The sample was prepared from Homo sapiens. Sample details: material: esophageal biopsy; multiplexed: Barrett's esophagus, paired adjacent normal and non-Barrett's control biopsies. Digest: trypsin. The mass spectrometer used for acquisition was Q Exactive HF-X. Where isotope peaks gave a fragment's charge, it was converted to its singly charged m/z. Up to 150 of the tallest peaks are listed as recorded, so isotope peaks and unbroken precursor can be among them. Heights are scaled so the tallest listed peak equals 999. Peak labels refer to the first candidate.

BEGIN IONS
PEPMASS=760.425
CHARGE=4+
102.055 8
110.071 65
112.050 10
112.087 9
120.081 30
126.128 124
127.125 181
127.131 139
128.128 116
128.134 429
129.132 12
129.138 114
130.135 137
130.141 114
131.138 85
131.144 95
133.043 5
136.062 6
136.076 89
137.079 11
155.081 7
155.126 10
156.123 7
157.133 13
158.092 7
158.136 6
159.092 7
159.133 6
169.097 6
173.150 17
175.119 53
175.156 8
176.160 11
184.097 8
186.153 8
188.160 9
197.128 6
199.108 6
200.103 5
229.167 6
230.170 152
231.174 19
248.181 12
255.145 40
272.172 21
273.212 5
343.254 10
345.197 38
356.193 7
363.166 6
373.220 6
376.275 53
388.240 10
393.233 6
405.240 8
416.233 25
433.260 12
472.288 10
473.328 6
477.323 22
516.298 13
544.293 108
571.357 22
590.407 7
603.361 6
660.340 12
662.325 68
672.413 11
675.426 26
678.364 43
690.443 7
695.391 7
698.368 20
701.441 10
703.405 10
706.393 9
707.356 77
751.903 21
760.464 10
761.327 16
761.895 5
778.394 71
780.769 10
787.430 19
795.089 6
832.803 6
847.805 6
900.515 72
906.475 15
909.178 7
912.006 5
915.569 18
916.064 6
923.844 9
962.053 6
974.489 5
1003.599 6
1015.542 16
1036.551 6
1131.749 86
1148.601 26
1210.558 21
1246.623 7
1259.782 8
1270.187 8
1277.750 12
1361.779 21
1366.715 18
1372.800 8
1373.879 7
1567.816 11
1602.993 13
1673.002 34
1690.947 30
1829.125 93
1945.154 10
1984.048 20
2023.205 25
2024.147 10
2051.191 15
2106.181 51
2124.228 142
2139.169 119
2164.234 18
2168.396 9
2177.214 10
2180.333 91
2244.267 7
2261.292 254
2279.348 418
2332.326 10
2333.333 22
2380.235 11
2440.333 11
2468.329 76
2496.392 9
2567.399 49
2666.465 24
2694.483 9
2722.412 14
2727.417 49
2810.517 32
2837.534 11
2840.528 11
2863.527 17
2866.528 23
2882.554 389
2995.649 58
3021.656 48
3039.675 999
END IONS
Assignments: 175.119 is y(1), 272.172 is y(2), 373.220 is y(3), 472.288 is y(4), 571.357 is y(5), 787.430 is y(7), 900.515 is y(8), 1015.542 is y(9), 1372.800 is y(10), 1829.125 is y(12), 2164.234 is y(15), 2261.292 is y(16), 2332.326 is y(17), 2694.483 is y(20), 345.197 is b(1), 416.233 is b(2), 544.293 is b(3), 707.356 is b(4), 778.394 is b(5), 1210.558 is b(9), 1567.816 is b(10), 2024.147 is b(12), 2139.169 is b(13), 2468.329 is b(16), 2567.399 is b(17), 2666.465 is b(18), 158.092 is y(1)-NH3, 255.145 is y(2)-NH3, 356.193 is y(3)-NH3, 2244.267 is y(16)-NH3, 388.240 is a(2), 516.298 is a(3), 2440.333 is a(16), 363.166 is int AQY, 102.055 is immonium E, 112.087 is immonium R-NH3, 136.076 is immonium Y, 230.170 is whole tag, 126.128 is reporter, 127.125 is reporter, 127.131 is reporter, 128.128 is reporter, 128.134 is reporter, 129.132 is reporter, 129.138 is reporter, 130.135 is reporter, 130.141 is reporter, 131.138 is reporter, 131.144 is reporter, 137.079 is immonium Y iso1, 231.174 is whole tag iso1, 2333.333 is y(17) iso1
Matches:
#1 [TMT6plex]-DAQYAPGYDK[TMT6plex]VK[TMT6plex]DISEVVTPR [99%]
PTMs: a TMT 6/10/11-plex tag on the N-terminus, a TMT 6/10/11-plex tag on K10 and a TMT 6/10/11-plex tag on K12
Formula: C128[13C]12H223N30[15N]3O41
Monoisotopic mass: 3037.6693 Da
Protein match: Complement factor B (CFB, P00751)
Location: 659-679
Taxon: Homo sapiens
Order taken from the database: G7-D9, S15-E16